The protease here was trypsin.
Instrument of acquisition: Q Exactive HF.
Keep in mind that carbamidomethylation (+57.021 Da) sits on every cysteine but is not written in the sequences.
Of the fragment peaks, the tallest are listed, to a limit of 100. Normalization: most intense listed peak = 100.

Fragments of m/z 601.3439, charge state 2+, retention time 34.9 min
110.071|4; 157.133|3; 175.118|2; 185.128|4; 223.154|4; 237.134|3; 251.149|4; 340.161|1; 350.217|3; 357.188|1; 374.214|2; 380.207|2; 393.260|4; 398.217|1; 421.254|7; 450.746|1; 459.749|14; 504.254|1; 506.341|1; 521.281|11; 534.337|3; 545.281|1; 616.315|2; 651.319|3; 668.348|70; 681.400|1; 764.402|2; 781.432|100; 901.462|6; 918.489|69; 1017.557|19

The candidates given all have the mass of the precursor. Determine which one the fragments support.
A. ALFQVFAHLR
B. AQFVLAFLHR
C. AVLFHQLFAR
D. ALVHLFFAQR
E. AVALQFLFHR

D. The counts of b and y ions that match are 3 for A, 1 for B, 3 for C, 12 for D and 1 for E.

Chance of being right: 99%
Fragment annotation: [(175.12, "y1"), (374.21, "y3"), (521.28, "y4"), (668.35, "y5"), (781.43, "y6"), (918.49, "y7"), (459.75, "y7++"), (1017.56, "y8"), (185.13, "b2"), (421.25, "b4"), (534.34, "b5"), (681.40, "b6"), (357.19, "y3-NH3"), (504.25, "y4-NH3"), (651.32, "y5-NH3"), (764.40, "y6-NH3"), (901.46, "y7-NH3"), (157.13, "a2"), (393.26, "a4"), (506.34, "a5"), (223.15, "internal-HL-CO"), (237.13, "internal-VH"), (251.15, "internal-HL"), (350.22, "internal-LVH"), (398.22, "internal-HLF"), (545.28, "internal-HLFF"), (110.07, "Imm-H")]